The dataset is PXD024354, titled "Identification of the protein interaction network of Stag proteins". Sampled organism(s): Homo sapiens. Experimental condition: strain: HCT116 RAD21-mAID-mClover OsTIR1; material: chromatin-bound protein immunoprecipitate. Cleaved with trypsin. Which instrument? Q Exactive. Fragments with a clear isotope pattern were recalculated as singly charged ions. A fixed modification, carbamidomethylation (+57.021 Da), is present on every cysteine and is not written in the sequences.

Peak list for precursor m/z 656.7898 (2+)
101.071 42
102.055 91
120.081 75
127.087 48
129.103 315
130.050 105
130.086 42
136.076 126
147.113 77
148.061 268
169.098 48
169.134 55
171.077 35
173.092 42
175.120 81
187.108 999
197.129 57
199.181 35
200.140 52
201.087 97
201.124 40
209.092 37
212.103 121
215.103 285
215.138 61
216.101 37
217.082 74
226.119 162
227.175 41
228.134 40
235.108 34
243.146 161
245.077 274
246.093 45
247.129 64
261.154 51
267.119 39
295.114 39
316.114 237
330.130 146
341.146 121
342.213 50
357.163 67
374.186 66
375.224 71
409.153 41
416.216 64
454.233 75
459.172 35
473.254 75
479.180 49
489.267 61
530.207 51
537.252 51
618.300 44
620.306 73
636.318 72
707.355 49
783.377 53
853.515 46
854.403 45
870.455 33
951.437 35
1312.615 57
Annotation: 148.061 y1, 247.129 y2, 375.224 y3, 489.267 y4, 620.306 y5, 783.377 y6, 854.403 y7, 215.103 b2, 330.130 b3, 459.172 b4, 530.207 b5, 130.050 y1-18, 187.108 a2, 316.114 internal-DEA, 342.213 internal-NKV, 374.186 internal-MNK, 409.153 internal-YMN, 473.254 internal-MNKV, 479.180 internal-DEAY, 537.252 internal-YMNK, 102.055 imm E, 136.076 imm Y
Rank 1: DVDEAYMNKVE
ID confidence: 99%
PTMs: none
Backbone bonds with an ion: 9 of 10
Peptide ends: one end was not made by the enzyme